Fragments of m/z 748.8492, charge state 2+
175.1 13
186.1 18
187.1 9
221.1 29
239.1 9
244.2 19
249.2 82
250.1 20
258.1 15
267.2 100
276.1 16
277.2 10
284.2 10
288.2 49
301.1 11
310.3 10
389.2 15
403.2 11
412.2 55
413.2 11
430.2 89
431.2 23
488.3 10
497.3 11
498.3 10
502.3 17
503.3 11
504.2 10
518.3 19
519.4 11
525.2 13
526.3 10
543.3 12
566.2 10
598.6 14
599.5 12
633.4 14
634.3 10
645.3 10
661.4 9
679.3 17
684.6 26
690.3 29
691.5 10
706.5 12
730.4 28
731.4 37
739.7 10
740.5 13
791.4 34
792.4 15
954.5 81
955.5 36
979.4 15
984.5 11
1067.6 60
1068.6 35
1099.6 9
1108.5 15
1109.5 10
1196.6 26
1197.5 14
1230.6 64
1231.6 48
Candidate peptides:
* EHYIYTGDELEK - confident
Modifications: none
Chemical formula: C67H97N15O24
Calculated mass: 1495.6831 Da
Cleavages seen: 10 of 11
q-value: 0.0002
Precursor neutral mass: 1495.684 Da
Assignments:
276.1	y(2)
389.2	y(3)
518.3	y(4)
633.4	y(5)
690.3	y(6)
791.4	y(7)
954.5	y(8)
1067.6	y(9)
1230.6	y(10)
684.6	y(11)(2+)
267.2	b(2)
430.2	b(3)
543.3	b(4)
706.5	b(5)
979.4	b(8)
1108.5	b(9)
258.1	y(2)-H2O
249.2	b(2)-H2O
412.2	b(3)-H2O
525.2	b(4)-H2O
239.1	a(2)
413.2	b(3)-H2O M+1
431.2	b(3) M+1
691.5	y(6) M+1
792.4	y(7) M+1
955.5	y(8) M+1
1068.6	y(9) M+1
1109.5	b(9) M+1
1231.6	y(10) M+1

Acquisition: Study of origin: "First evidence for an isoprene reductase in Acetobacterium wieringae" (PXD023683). The sample: organism: enrichment culture (Acetobacterium wieringae and Comamonas sp.); material: cells; medium: H2/bicarbonate minimal medium; treatment: no isoprene; time: 10 days. For digestion, trypsin was used. Precursors were fragmented using HCD; instrument: Orbitrap Fusion Lumos. The fragment scans are low resolution (about ±0.5 m/z).